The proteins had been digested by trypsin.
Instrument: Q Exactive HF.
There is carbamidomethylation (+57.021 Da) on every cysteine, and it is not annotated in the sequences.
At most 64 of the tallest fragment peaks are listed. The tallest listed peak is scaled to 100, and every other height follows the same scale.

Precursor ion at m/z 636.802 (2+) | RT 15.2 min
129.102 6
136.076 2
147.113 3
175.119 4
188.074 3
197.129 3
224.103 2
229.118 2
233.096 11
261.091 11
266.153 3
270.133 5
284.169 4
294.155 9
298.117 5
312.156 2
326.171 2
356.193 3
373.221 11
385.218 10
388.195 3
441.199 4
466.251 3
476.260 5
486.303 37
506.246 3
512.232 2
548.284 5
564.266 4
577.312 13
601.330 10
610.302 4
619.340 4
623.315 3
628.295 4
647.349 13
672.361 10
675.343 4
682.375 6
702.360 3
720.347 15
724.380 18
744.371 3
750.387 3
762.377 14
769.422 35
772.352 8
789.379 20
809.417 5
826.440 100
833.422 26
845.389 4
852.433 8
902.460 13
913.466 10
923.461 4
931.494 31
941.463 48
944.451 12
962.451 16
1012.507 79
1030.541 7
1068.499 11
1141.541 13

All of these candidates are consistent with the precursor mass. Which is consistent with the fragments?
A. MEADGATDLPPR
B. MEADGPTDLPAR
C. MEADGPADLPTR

Best fit: C
A count of matched b and y ions gives 8 for A, 9 for B and 12 for C.

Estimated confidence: highly likely
What each peak is: 175.119 y1; 229.118 internal-DL; 233.096 a2; 261.091 b2; 326.171 internal-DLP; 356.193 y3-NH3; 373.221 y3; 385.218 y7^2; 486.303 y4; 601.330 y5; 672.361 y6; 769.422 y7; 809.417 y8-NH3; 826.440 y8; 923.461 y9-H2O; 941.463 y9; 1012.507 y10; 1141.541 y11